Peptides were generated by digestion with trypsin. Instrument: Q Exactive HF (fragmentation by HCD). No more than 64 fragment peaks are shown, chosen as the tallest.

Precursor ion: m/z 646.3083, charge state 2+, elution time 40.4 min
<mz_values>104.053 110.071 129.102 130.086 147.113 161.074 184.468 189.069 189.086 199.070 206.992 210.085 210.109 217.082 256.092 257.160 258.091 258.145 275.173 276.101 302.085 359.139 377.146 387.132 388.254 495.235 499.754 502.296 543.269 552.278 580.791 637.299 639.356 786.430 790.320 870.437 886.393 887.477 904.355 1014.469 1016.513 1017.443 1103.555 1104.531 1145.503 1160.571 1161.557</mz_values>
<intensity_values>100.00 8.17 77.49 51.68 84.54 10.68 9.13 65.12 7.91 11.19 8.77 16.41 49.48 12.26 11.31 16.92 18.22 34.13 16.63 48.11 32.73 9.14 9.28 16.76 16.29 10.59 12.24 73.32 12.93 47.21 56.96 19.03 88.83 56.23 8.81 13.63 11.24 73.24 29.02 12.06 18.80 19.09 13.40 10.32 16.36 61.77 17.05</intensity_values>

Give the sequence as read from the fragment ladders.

A neutral mass of 1290.602 Da follows from the precursor at m/z 646.3083 with charge 2+.

From the C-terminus, the y series, with water plus one proton (19.018) as its origin:
y1 147.113: +128.095 = K
y2 275.173: +128.060 = Q
y3 388.254: +113.081 = L/I
y4 502.296: +114.042 = N
y5 639.356: +137.060 = H
y6 786.430: +147.074 = F
y7 887.477: +101.047 = T
y8 1016.513: +129.036 = E
y9 1103.555: +87.042 = S
y10 1160.571: +57.016 = G
Spacing between the final y ion and MH+: 131.04 = M

Series: b; read from: N-terminus; start: a proton (1.007):
b2 189.069: +188.062 = a gap, perhaps G + M, or S + T
b3 276.101: +87.032 = S
b(n) 790.320: +514.219 = residues not identified by this step
b(n) 904.355: +114.035 = N
b(n) 1017.443: +113.088 = L/I
b(n) 1145.503: +128.060 = Q
From the end of the b ladder to the whole peptide (MH+, less water): 128.10 = K

For the matched peptide, MGSETFHNLQK, the calculated mass is 1290.603 Da. The steps do not tell L from I, so the letters chosen there are not shown by the ladders.

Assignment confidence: 0.99
Peak assignments: 104.053 (imm. M) | 639.356 (y(5)) | 147.113 (y(1)) | 129.102 (y(1)-H2O) | 502.296 (y(4)) | 887.477 (y(7)) | 189.069 (b(2)) | 1160.571 (y(10)) | 580.791 (y(10)(2+)) | 786.430 (y(6)) | 130.086 (y(1)-NH3) | 276.101 (b(3)) | 552.278 (y(9)(2+)) | 258.145 (y(2)-NH3) | 904.355 (b(8)) | 1017.443 (b(9)) | 637.299 (precursor-H2O(2+)) | 1016.513 (y(8)) | 258.091 (b(3)-H2O) | 257.160 (y(2)-H2O) | 387.132 (b(4)-H2O) | 275.173 (y(2)) | 1145.503 (b(10)) | 388.254 (y(3)) | 870.437 (y(7)-NH3) | 1103.555 (y(9)) | 543.269 (y(9)-H2O(2+)) | 217.082 (int(SE)) | 499.754 (y(8)-H2O(2+)) | 199.070 (int(SE-H2O)) | 161.074 (a(2)) | 790.320 (b(7)) | 110.071 (imm. H) | 189.086 (int(SE-CO))